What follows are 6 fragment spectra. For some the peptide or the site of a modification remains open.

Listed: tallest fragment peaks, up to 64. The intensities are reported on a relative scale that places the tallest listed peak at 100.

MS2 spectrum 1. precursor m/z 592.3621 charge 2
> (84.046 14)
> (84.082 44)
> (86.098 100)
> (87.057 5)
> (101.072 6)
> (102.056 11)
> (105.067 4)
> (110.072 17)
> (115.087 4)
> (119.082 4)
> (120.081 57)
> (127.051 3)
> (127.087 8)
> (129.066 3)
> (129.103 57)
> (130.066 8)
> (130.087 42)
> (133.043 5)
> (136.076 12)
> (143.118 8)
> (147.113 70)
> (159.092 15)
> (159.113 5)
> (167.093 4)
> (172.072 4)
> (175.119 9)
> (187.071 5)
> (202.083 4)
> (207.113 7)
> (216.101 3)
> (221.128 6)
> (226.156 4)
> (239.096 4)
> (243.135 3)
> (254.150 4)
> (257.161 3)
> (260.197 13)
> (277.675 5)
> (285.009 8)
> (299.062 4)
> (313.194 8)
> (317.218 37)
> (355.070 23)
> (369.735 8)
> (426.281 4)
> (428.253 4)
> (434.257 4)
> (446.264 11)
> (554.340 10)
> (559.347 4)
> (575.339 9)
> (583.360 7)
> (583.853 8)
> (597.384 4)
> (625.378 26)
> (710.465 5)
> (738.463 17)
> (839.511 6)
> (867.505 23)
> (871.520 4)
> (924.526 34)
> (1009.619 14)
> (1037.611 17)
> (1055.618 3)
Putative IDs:
1. [Carbamidomethyl]-RVLQALEGLK (possible, 45%)
Fragment annotation:
> (84.046 14) (imm. E-18)
> (84.082 44) (imm. K-17)
> (86.098 100) (imm. L/I)
> (87.057 5) (?)
> (101.072 6) (imm. Q)
> (102.056 11) (imm. E)
> (105.067 4) (?)
> (110.072 17) (?)
> (115.087 4) (?)
> (119.082 4) (?)
> (120.081 57) (?)
> (127.051 3) (?)
> (127.087 8) (?)
> (129.066 3) (?)
> (129.103 57) (y(1)-18)
> (130.066 8) (?)
> (130.087 42) (y(1)-17)
> (133.043 5) (?)
> (136.076 12) (?)
> (143.118 8) (?)
> (147.113 70) (y(1))
> (159.092 15) (?)
> (159.113 5) (?)
> (167.093 4) (?)
> (172.072 4) (?)
> (175.119 9) (?)
> (187.071 5) (int(EG))
> (202.083 4) (?)
> (207.113 7) (?)
> (216.101 3) (?)
> (221.128 6) (?)
> (226.156 4) (?)
> (239.096 4) (?)
> (243.135 3) (int(LE))
> (254.150 4) (?)
> (257.161 3) (?)
> (260.197 13) (y(2))
> (277.675 5) (?)
> (285.009 8) (?)
> (299.062 4) (?)
> (313.194 8) (?)
> (317.218 37) (y(3))
> (355.070 23) (?)
> (369.735 8) (b(6)^2)
> (426.281 4) (b(3))
> (428.253 4) (y(4)-18)
> (434.257 4) (b(7)^2)
> (446.264 11) (y(4))
> (554.340 10) (b(4))
> (559.347 4) (y(5))
> (575.339 9) (?)
> (583.360 7) (precursor-18^2)
> (583.853 8) (precursor-17^2)
> (597.384 4) (a(5))
> (625.378 26) (b(5))
> (710.465 5) (a(6))
> (738.463 17) (b(6))
> (839.511 6) (a(7))
> (867.505 23) (b(7))
> (871.520 4) (y(8))
> (924.526 34) (b(8))
> (1009.619 14) (a(9))
> (1037.611 17) (b(9))
> (1055.618 3) (?)

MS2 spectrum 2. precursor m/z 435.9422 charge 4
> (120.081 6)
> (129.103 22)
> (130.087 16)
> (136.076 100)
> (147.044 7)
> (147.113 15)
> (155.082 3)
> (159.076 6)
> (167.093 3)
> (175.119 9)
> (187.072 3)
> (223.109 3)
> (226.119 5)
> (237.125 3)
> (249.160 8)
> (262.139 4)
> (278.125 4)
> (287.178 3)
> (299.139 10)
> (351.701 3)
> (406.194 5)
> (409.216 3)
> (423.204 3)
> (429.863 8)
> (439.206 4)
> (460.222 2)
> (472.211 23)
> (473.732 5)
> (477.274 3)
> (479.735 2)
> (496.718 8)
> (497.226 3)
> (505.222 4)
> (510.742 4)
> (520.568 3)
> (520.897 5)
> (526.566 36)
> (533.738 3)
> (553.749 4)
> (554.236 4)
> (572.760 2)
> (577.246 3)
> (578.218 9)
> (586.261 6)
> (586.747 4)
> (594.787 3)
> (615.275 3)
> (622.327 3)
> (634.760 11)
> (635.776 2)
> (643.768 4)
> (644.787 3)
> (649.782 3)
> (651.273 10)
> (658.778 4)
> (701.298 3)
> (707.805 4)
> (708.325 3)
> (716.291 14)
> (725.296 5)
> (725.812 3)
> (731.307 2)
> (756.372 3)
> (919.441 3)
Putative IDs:
1. YYLH[Carbamidomethyl]DDREGEGSDK (likely, 65%)
Fragment annotation:
> (120.081 6) (?)
> (129.103 22) (y(1)-18)
> (130.087 16) (y(1)-17)
> (136.076 100) (imm. Y)
> (147.044 7) (?)
> (147.113 15) (y(1))
> (155.082 3) (?)
> (159.076 6) (int(EG-28))
> (167.093 3) (?)
> (175.119 9) (?)
> (187.072 3) (int(EG))
> (223.109 3) (?)
> (226.119 5) (?)
> (237.125 3) (?)
> (249.160 8) (?)
> (262.139 4) (y(2))
> (278.125 4) (?)
> (287.178 3) (?)
> (299.139 10) (a(2))
> (351.701 3) (?)
> (406.194 5) (y(4))
> (409.216 3) (?)
> (423.204 3) (?)
> (429.863 8) (?)
> (439.206 4) (y(8)^2)
> (460.222 2) (?)
> (472.211 23) (y(12)^3)
> (473.732 5) (?)
> (477.274 3) (?)
> (479.735 2) (?)
> (496.718 8) (y(9)^2)
> (497.226 3) (?)
> (505.222 4) (?)
> (510.742 4) (?)
> (520.568 3) (?)
> (520.897 5) (?)
> (526.566 36) (y(13)^3)
> (533.738 3) (?)
> (553.749 4) (?)
> (554.236 4) (y(10)^2)
> (572.760 2) (?)
> (577.246 3) (?)
> (578.218 9) (?)
> (586.261 6) (int(YLH[Carbamidomethyl]D))
> (586.747 4) (?)
> (594.787 3) (?)
> (615.275 3) (?)
> (622.327 3) (?)
> (634.760 11) (?)
> (635.776 2) (?)
> (643.768 4) (?)
> (644.787 3) (?)
> (649.782 3) (?)
> (651.273 10) (y(11)^2)
> (658.778 4) (?)
> (701.298 3) (?)
> (707.805 4) (?)
> (708.325 3) (?)
> (716.291 14) (?)
> (725.296 5) (?)
> (725.812 3) (?)
> (731.307 2) (?)
> (756.372 3) (?)
> (919.441 3) (?)

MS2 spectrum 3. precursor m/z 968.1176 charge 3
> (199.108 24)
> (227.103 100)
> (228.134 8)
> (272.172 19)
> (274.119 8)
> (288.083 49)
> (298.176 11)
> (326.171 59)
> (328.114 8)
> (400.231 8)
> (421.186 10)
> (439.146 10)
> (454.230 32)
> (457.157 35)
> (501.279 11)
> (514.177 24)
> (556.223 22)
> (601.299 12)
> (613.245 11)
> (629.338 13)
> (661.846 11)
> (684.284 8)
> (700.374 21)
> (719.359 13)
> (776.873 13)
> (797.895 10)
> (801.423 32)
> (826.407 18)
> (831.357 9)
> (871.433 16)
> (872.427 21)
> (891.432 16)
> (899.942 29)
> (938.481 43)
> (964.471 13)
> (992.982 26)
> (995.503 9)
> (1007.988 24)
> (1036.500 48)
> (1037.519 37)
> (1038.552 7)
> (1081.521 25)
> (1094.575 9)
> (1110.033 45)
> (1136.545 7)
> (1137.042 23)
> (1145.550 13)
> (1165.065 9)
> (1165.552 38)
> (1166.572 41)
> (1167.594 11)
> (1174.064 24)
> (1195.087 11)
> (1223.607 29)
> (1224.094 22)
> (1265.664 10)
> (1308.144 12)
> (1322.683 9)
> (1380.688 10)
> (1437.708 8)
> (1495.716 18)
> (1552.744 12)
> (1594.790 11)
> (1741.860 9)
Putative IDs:
1. DDPEVQFSWFVDDVEVH[Carbamidomethyl]TAQTQPR (likely, 65%)
2. DDPEVQFSWFVDDVE[Carbamidomethyl]VHTAQTQPR (unlikely, 10%)
Fragment annotation under the best match:
> (199.108 24) (int(PE-28))
> (227.103 100) (int(PE))
> (228.134 8) (int(VQ))
> (272.172 19) (y(2))
> (274.119 8) (int(SW))
> (288.083 49) (?)
> (298.176 11) (?)
> (326.171 59) (int(PEV))
> (328.114 8) (b(3))
> (400.231 8) (y(3))
> (421.186 10) (int(FSW))
> (439.146 10) (b(4)-18)
> (454.230 32) (int(PEVQ))
> (457.157 35) (b(4))
> (501.279 11) (y(4))
> (514.177 24) (?)
> (556.223 22) (b(5))
> (601.299 12) (int(PEVQF))
> (613.245 11) (?)
> (629.338 13) (y(5))
> (661.846 11) (y(11)^2)
> (684.284 8) (b(6))
> (700.374 21) (y(6))
> (719.359 13) (y(12)^2)
> (776.873 13) (y(13)^2)
> (797.895 10) (?)
> (801.423 32) (y(7))
> (826.407 18) (y(14)^2)
> (831.357 9) (b(7))
> (871.433 16) (?)
> (872.427 21) (?)
> (891.432 16) (y(15)-17^2)
> (899.942 29) (y(15)^2)
> (938.481 43) (?)
> (964.471 13) (?)
> (992.982 26) (y(16)^2)
> (995.503 9) (y(8))
> (1007.988 24) (?)
> (1036.500 48) (y(17)^2)
> (1037.519 37) (?)
> (1038.552 7) (?)
> (1081.521 25) (?)
> (1094.575 9) (y(9))
> (1110.033 45) (y(18)^2)
> (1136.545 7) (?)
> (1137.042 23) (?)
> (1145.550 13) (?)
> (1165.065 9) (y(19)-18^2)
> (1165.552 38) (y(19)-17^2)
> (1166.572 41) (?)
> (1167.594 11) (?)
> (1174.064 24) (y(19)^2)
> (1195.087 11) (?)
> (1223.607 29) (y(10))
> (1224.094 22) (?)
> (1265.664 10) (?)
> (1308.144 12) (?)
> (1322.683 9) (y(11))
> (1380.688 10) (?)
> (1437.708 8) (y(12))
> (1495.716 18) (?)
> (1552.744 12) (y(13))
> (1594.790 11) (?)
> (1741.860 9) (?)

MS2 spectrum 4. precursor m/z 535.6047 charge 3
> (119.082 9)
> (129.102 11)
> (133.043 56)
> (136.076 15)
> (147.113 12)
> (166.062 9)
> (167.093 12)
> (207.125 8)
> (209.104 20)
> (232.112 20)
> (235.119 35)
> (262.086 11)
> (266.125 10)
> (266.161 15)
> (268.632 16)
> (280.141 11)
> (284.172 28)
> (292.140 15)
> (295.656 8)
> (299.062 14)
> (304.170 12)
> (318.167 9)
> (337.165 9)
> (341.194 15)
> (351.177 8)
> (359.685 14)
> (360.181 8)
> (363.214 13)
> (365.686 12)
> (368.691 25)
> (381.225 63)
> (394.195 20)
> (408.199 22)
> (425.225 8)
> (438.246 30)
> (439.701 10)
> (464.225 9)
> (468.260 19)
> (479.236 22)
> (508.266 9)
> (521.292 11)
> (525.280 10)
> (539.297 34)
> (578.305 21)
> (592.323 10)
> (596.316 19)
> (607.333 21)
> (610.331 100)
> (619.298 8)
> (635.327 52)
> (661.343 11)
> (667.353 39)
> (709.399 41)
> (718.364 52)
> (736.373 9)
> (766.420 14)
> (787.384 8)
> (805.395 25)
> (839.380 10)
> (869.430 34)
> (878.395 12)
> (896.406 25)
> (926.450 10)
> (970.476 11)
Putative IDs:
1. [Carbamidomethyl]-AHAAQVTC[Carbamidomethyl]VAASPHK (possible, 55%)
2. AH[Carbamidomethyl]AAQVTC[Carbamidomethyl]VAASPHK (unlikely, 10%)
Fragment annotation under the best match:
> (119.082 9) (?)
> (129.102 11) (y(1)-18)
> (133.043 56) (imm. C(cam))
> (136.076 15) (?)
> (147.113 12) (y(1))
> (166.062 9) (?)
> (167.093 12) (?)
> (207.125 8) (int(PH-28))
> (209.104 20) (int(HA))
> (232.112 20) (?)
> (235.119 35) (int(PH))
> (262.086 11) (int(TC[Carbamidomethyl]))
> (266.125 10) (b(2))
> (266.161 15) (y(2)-18)
> (268.632 16) (b(5)^2)
> (280.141 11) (int(HAA))
> (284.172 28) (y(2))
> (292.140 15) (?)
> (295.656 8) (?)
> (299.062 14) (?)
> (304.170 12) (?)
> (318.167 9) (b(6)^2)
> (337.165 9) (b(3))
> (341.194 15) (?)
> (351.177 8) (?)
> (359.685 14) (b(7)-18^2)
> (360.181 8) (b(7)-17^2)
> (363.214 13) (y(3)-18)
> (365.686 12) (?)
> (368.691 25) (b(7)^2)
> (381.225 63) (y(3))
> (394.195 20) (?)
> (408.199 22) (b(4))
> (425.225 8) (?)
> (438.246 30) (?)
> (439.701 10) (b(8)-18^2)
> (464.225 9) (?)
> (468.260 19) (y(4))
> (479.236 22) (?)
> (508.266 9) (?)
> (521.292 11) (?)
> (525.280 10) (?)
> (539.297 34) (y(5))
> (578.305 21) (?)
> (592.323 10) (y(6)-18)
> (596.316 19) (?)
> (607.333 21) (a(6))
> (610.331 100) (y(6))
> (619.298 8) (?)
> (635.327 52) (b(6))
> (661.343 11) (y(13)-18^2)
> (667.353 39) (?)
> (709.399 41) (y(7))
> (718.364 52) (b(7)-18)
> (736.373 9) (b(7))
> (766.420 14) (?)
> (787.384 8) (?)
> (805.395 25) (?)
> (839.380 10) (?)
> (869.430 34) (y(8))
> (878.395 12) (b(8)-18)
> (896.406 25) (b(8))
> (926.450 10) (?)
> (970.476 11) (y(9))

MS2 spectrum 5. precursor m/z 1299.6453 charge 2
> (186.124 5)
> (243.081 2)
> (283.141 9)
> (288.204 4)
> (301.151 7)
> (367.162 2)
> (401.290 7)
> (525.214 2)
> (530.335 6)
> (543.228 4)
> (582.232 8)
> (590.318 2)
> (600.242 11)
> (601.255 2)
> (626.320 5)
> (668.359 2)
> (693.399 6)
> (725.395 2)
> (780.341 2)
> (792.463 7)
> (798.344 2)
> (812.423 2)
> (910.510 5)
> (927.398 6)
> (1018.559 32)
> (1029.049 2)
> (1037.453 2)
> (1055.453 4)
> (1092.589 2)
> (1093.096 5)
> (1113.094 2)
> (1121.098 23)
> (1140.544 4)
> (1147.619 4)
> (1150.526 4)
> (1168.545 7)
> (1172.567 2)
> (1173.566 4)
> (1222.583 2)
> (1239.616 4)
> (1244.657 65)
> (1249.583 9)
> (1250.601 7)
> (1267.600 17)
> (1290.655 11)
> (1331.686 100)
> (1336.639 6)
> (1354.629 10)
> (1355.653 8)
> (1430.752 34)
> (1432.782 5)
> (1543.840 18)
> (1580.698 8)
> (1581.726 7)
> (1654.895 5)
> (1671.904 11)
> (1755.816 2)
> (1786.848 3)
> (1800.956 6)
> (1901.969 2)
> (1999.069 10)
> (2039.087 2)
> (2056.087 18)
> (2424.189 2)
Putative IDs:
1. C[Pyro-carbamidomethyl]VDGKGPTEQLVSPEPEVYEILR (likely, 75%)
Fragment annotation:
> (186.124 5) (int(GK))
> (243.081 2) (b(2))
> (283.141 9) (?)
> (288.204 4) (y(2))
> (301.151 7) (int(DGK))
> (367.162 2) (?)
> (401.290 7) (y(3))
> (525.214 2) (b(5)-18)
> (530.335 6) (y(4))
> (543.228 4) (b(5))
> (582.232 8) (b(6)-18)
> (590.318 2) (?)
> (600.242 11) (b(6))
> (601.255 2) (?)
> (626.320 5) (?)
> (668.359 2) (?)
> (693.399 6) (y(5))
> (725.395 2) (?)
> (780.341 2) (b(8)-18)
> (792.463 7) (y(6))
> (798.344 2) (b(8))
> (812.423 2) (?)
> (910.510 5) (?)
> (927.398 6) (b(9))
> (1018.559 32) (y(8))
> (1029.049 2) (?)
> (1037.453 2) (b(10)-18)
> (1055.453 4) (b(10))
> (1092.589 2) (y(19)^2)
> (1093.096 5) (?)
> (1113.094 2) (?)
> (1121.098 23) (y(20)^2)
> (1140.544 4) (a(11))
> (1147.619 4) (y(9))
> (1150.526 4) (b(11)-18)
> (1168.545 7) (b(11))
> (1172.567 2) (?)
> (1173.566 4) (?)
> (1222.583 2) (?)
> (1239.616 4) (a(12))
> (1244.657 65) (y(10))
> (1249.583 9) (b(12)-18)
> (1250.601 7) (b(12)-17)
> (1267.600 17) (b(12))
> (1290.655 11) (precursor-18^2)
> (1331.686 100) (y(11))
> (1336.639 6) (b(13)-18)
> (1354.629 10) (b(13))
> (1355.653 8) (?)
> (1430.752 34) (y(12))
> (1432.782 5) (?)
> (1543.840 18) (y(13))
> (1580.698 8) (b(15))
> (1581.726 7) (?)
> (1654.895 5) (y(14)-17)
> (1671.904 11) (y(14))
> (1755.816 2) (?)
> (1786.848 3) (?)
> (1800.956 6) (y(15))
> (1901.969 2) (y(16))
> (1999.069 10) (y(17))
> (2039.087 2) (?)
> (2056.087 18) (y(18))
> (2424.189 2) (b(22))

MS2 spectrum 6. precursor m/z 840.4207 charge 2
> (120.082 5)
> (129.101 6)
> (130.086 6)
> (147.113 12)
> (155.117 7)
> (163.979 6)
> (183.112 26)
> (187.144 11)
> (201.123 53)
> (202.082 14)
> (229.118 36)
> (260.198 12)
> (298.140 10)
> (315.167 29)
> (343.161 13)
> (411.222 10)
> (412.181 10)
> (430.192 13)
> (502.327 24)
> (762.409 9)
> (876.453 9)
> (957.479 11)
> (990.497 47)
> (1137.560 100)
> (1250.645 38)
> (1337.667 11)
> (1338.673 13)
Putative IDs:
1. N[Deamidated]LNSLFNNMEELIK (confident, 98%)
Chemical formula: C73H118N18O25S
Matched intensity: 85%
Fragment annotation:
> (120.082 5) (imm. F)
> (129.101 6) (y(1)-18)
> (130.086 6) (y(1)-17)
> (147.113 12) (y(1))
> (155.117 7) (?)
> (163.979 6) (?)
> (183.112 26) (?)
> (187.144 11) (?)
> (201.123 53) (a(2))
> (202.082 14) (int(NS))
> (229.118 36) (b(2))
> (260.198 12) (y(2))
> (298.140 10) (?)
> (315.167 29) (a(3))
> (343.161 13) (b(3))
> (411.222 10) (?)
> (412.181 10) (b(4)-18)
> (430.192 13) (b(4))
> (502.327 24) (y(4))
> (762.409 9) (y(6))
> (876.453 9) (y(7))
> (957.479 11) (?)
> (990.497 47) (y(8))
> (1137.560 100) (y(9))
> (1250.645 38) (y(10))
> (1337.667 11) (y(11))
> (1338.673 13) (y(11) iso1)

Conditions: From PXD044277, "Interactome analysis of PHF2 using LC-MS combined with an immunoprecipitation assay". The biological source of the sample is Homo sapiens. Recorded for this sample: strain: HepG2; material: cells; genotype: overexpression of Flag/SBP-tagged PHF2; extract: anti-Flag affinity pull-down; treatment: bait: Flag/SBP-PHF2. The peptides come from proteins digested with trypsin. Recorded with HCD fragmentation (instrument: Q Exactive).